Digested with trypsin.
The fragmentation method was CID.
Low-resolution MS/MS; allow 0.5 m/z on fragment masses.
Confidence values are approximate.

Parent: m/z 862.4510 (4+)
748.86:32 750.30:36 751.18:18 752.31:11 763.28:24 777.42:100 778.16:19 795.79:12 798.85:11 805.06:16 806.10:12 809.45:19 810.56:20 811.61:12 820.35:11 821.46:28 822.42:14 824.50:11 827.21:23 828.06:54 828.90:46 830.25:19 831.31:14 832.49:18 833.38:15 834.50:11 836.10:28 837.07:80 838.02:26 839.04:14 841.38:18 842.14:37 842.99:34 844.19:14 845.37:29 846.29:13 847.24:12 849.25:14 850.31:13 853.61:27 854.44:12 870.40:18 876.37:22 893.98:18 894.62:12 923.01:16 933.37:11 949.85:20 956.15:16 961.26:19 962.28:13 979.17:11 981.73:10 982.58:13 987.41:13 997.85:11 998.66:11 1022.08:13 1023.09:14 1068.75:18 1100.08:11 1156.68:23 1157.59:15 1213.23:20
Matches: unknown
Observed mass: 3445.775 Da